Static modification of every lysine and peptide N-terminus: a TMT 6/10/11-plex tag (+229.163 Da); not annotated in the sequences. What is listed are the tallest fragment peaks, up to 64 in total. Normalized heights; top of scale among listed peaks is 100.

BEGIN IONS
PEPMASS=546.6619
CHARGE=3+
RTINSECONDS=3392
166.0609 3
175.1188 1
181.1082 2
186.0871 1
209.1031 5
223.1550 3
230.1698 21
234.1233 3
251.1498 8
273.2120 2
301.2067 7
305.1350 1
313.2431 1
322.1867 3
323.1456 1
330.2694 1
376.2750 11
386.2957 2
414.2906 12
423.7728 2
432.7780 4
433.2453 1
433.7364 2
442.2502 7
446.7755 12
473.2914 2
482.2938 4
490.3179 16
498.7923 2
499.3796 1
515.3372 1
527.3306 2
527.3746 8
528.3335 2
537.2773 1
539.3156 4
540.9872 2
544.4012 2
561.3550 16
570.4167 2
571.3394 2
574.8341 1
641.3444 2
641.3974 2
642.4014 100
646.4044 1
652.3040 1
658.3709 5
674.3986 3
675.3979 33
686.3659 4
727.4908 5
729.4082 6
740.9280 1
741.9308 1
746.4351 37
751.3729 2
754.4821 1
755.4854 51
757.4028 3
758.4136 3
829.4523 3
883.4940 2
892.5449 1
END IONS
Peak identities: 376.2750 -> y1, 490.3179 -> y2, 561.3550 -> y3, 675.3979 -> y4, 746.4351 -> y5, 883.4940 -> y6, 442.2502 -> y6++, 498.7923 -> y7++, 301.2067 -> b1, 414.2906 -> b2, 527.3746 -> b3, 642.4014 -> b4, 755.4854 -> b5, 892.5449 -> b6, 446.7755 -> b6++, 482.2938 -> b7++, 539.3156 -> b8++, 574.8341 -> b9++, 473.2914 -> y2-NH3, 658.3709 -> y4-NH3, 729.4082 -> y5-NH3, 433.7364 -> y6-NH3++, 273.2120 -> a1, 386.2957 -> a2, 499.3796 -> a3, 727.4908 -> a5, 540.9872 -> precursor-NH3+++, 181.1082 -> HA-CO internal, 186.0871 -> AN internal, 209.1031 -> HA internal, 223.1550 -> LH-CO internal, 251.1498 -> LH internal, 322.1867 -> LHA internal, 323.1456 -> HAN internal, 230.1698 -> intact tag
Leading candidate: ALIDLHANANK - very strong, 99%
Modifications: only the fixed ones
Chemical formula: C67[13C]8H126N18[15N]2O20
Calculated monoisotopic mass: 1636.9666 Da
Precursor error: -1.7 ppm
Intensity explained: 88%
Measured neutral mass: 1636.964 Da
Stretches of unproven order: none

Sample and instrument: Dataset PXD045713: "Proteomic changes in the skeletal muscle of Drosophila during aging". The sample material stems from Drosophila melanogaster. The digesting enzyme was trypsin. Spectra were acquired by HCD fragmentation; the instrument was Orbitrap Fusion.